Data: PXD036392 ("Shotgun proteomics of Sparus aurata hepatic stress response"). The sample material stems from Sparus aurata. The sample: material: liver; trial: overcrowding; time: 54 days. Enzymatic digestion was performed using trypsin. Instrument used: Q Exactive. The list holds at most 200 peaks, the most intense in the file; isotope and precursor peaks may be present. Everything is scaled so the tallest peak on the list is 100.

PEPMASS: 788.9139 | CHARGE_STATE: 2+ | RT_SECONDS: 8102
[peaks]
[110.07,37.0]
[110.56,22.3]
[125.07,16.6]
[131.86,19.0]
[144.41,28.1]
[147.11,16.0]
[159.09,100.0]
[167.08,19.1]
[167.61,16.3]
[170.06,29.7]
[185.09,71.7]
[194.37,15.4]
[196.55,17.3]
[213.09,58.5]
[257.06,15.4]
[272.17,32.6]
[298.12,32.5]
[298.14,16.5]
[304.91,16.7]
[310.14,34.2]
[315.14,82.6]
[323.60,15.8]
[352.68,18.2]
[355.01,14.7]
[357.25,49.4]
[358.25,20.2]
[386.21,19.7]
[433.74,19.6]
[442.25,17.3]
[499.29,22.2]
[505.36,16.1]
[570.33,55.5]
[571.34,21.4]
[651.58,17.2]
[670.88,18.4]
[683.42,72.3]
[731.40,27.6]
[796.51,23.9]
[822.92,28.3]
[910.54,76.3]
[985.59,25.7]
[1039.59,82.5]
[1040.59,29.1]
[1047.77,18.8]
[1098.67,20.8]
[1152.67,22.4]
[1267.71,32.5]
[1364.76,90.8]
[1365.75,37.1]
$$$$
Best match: DPPDIENILALNPR - probable
Theoretical neutral mass: 1575.8257 Da | Error: -7.9 ppm | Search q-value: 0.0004 | Observed mass: 1575.813 Da | Residues whose order the peaks leave open: P13-R14
Fragment matches:
1364.76  y12
1039.59  y9
910.54  y8
683.42  y6
185.09  a2
213.09  b2
570.33  y5
1365.75  y12 13C
310.14  b3
272.17  y2
1040.59  y9 13C
731.40  y13^2
796.51  y7
1152.67  y10
499.29  y4
571.34  y5 13C
386.21  y3